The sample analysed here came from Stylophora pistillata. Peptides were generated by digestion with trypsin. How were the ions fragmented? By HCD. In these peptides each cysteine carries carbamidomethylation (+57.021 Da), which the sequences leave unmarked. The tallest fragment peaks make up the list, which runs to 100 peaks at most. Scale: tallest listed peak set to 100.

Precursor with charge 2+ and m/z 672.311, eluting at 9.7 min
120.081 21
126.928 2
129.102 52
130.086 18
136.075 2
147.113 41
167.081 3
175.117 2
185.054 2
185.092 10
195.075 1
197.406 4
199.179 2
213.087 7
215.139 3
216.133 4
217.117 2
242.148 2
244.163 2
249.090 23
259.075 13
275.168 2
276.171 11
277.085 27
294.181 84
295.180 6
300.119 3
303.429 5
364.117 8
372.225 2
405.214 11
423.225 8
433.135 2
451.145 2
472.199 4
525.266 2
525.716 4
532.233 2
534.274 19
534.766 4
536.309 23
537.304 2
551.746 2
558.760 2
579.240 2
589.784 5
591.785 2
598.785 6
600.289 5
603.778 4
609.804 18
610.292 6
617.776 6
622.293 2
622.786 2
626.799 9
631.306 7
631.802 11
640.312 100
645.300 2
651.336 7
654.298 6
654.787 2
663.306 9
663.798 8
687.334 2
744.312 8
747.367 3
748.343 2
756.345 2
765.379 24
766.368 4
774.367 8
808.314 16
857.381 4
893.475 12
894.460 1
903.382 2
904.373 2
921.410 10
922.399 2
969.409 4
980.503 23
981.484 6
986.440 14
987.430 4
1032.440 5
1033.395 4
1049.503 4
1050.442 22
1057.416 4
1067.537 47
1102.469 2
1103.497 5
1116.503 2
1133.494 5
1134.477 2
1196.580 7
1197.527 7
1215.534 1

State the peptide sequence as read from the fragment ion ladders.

Neutral precursor mass: 1342.607 Da, from m/z 672.311 at charge 2+.

y series | from C-terminus | start H2O + H+ (19.018):
y1 147.113: +128.095 = K
y2 294.181: +147.068 = F
y3 423.225: +129.044 = E
y4 536.309: +113.084 = L/I
y5 651.336: +115.027 = D
y6 765.379: +114.043 = N
y7 893.475: +128.096 = K
y8 980.503: +87.028 = S
y9 1067.537: +87.034 = S
y10 1196.580: +129.043 = E
Last y -> MH+ (whole peptide): 147.03 = M(+15.99)

Here is the b series, read from the N-terminus and starting from a proton (1.007):
b2 277.085: +276.078 = a gap that fits E + M(+15.99) (order open)
b3 364.117: +87.032 = S
b4 451.145: +87.028 = S
b5 579.240: +128.095 = K
b7 808.314: +229.074 = a gap that fits D + N (order open)
b8 921.410: +113.096 = L/I
b9 1050.442: +129.032 = E
From the final b ion to the full peptide (MH+, water subtracted): 275.16 = a gap that fits F + K (order open)

Match: M[+15.9949]ESSKNDLEFK, calculated mass 1342.607 Da. These steps cannot tell L from I.

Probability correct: 0.99
Peak identities:
120.081  F immonium
129.102  y1-H2O
130.086  y1-NH3
147.113  y1
213.087  b2-CH4SO
216.133  internal SK
249.090  a2
259.075  b2-H2O
276.171  y2-H2O
277.085  b2
294.181  y2
300.119  b3-CH4SO
364.117  b3
405.214  y3-H2O
423.225  y3
433.135  b4-H2O
451.145  b4
525.266  y9-H2O^2
534.274  y9^2
536.309  y4
579.240  b5
589.784  y10-H2O^2
598.785  y10^2
640.312  p-CH4SO^2
651.336  y5
663.306  p-H2O^2
663.798  p-NH3^2
744.312  b7-CH4SO
747.367  y6-H2O
748.343  y6-NH3
765.379  y6
808.314  b7
893.475  y7
903.382  b8-H2O
904.373  b8-NH3
921.410  b8
980.503  y8
986.440  b9-CH4SO
1032.440  b9-H2O
1050.442  b9
1067.537  y9
1196.580  y10